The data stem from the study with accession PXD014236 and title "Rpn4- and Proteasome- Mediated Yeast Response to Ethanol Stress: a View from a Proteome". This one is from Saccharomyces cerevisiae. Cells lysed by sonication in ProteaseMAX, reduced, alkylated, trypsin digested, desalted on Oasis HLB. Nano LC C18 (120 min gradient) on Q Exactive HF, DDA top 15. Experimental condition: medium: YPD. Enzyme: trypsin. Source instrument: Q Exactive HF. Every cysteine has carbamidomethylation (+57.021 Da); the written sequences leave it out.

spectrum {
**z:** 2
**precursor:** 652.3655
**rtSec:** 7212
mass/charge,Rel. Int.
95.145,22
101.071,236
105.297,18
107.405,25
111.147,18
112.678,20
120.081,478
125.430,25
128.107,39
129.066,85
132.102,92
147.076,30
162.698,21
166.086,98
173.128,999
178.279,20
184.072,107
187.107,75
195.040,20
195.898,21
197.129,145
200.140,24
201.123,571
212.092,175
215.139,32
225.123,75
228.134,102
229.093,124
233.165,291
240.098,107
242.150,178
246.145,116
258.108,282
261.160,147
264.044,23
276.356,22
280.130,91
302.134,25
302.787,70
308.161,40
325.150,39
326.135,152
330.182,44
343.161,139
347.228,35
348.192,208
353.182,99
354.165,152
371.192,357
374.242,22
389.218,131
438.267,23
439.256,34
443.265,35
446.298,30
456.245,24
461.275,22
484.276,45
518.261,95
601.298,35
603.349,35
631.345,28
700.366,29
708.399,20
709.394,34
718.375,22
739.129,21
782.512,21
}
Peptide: TVFIQELINNI
Probability correct: 99%
Modifications: none; Error: -1.5 ppm; Explained intensity: 55%; Cleavages seen: 6 of 10; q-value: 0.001
Fragment matches: y1 at 132.102; y2 at 246.145; b2 at 201.123; b3 at 348.192; b4 at 461.275; b6 at 718.375; y2-H2O at 228.134; y3-NH3 at 343.161; y4-NH3 at 456.245; b3-H2O at 330.182; b4-H2O at 443.265; b6-H2O at 700.366; a2 at 173.128; internal IQE-H2O at 353.182; internal IQE at 371.192; internal FIQ at 389.218; internal IQEL at 484.276; internal FIQE at 518.261; Q immonium at 101.071; F immonium at 120.081